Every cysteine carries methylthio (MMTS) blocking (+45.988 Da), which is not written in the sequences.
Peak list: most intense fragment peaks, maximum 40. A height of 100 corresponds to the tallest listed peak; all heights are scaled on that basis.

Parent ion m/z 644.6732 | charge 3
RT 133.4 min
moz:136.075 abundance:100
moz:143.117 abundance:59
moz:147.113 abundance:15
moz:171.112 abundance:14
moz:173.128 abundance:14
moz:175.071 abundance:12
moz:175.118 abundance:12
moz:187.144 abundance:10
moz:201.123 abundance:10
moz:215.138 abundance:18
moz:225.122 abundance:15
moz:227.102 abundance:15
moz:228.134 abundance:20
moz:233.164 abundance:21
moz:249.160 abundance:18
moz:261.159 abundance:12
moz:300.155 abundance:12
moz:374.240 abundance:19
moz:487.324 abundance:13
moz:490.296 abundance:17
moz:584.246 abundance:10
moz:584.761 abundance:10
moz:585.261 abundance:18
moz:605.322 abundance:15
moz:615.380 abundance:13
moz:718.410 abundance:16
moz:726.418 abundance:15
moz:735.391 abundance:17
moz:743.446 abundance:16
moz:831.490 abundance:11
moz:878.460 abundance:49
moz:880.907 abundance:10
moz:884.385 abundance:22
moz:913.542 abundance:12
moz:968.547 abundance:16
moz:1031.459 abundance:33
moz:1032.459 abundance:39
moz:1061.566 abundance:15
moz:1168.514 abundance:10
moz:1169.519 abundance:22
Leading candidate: LFAEELNDSGLQQINLK 90%
Calculated monoisotopic mass: 1931.0000 Da
Precursor error: -1.2 ppm
Matched intensity: 17%
Bonds covered: 7 of 16
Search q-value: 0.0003
Protein match: Ubiquitin carboxyl-terminal hydrolase 15 (UBP15, P50101)
Species: Saccharomyces cerevisiae
Residues whose order the peaks leave open: L1-F2, A3-S9, G10-L11, N15-L16
Identified fragments: 147.113 y1 +K, 374.240 y3 +NL, 487.324 y4 +I, 615.380 y5 +Q, 743.446 y6 +Q, 913.542 y8 +GL, 261.159 b2 +LF, 726.418 y6-17, 233.164 a2

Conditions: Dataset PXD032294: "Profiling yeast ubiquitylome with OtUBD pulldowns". The sample comes from Saccharomyces cerevisiae. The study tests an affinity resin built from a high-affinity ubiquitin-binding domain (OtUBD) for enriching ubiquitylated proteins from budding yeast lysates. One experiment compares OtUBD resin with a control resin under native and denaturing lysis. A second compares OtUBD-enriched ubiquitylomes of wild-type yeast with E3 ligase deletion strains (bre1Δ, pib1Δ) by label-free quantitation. Yeast grown in YPD to mid-log phase and lysed by cryogrinding with NEM. Lysate was native or urea-denatured, then pulled down with OtUBD or control resin and eluted with glycine pH 2.5. Proteins were MMTS-alkylated, trypsin-digested and analysed by LC-MS/MS on a Q Exactive. Conditions of this sample: material: whole cell lysate, affinity pulldown eluate; medium: YPD; time: mid-exponential phase. Enzymatic digestion was performed using trypsin. Spectrometer: Q Exactive.